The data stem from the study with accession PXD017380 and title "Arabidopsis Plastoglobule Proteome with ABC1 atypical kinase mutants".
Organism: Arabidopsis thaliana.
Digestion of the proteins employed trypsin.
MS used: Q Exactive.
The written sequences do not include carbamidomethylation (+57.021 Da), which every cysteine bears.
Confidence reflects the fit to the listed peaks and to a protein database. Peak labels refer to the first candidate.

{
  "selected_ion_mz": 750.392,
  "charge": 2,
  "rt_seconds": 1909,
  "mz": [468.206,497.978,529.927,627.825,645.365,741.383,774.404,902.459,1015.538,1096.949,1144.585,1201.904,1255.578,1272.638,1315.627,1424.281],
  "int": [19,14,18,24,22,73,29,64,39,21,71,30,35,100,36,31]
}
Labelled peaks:
  645.365 y5
  774.404 y6 +E
  902.459 y7 +Q
  1015.538 y8 +I
  1144.585 y9 +E
  1272.638 y10 +Q
  627.825 y10-H2O++
  468.206 b4-NH3
  741.383 p-H2O++
Proposed peptide: QVQEIQEEVLER
ID confidence: high
Modified residues: none; Theoretical neutral mass: 1498.7627 Da; Intensity explained: 70%; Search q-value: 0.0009; Precursor neutral mass: 1498.769 Da; Residues whose order the peaks leave open: Q1-V2, E8-R12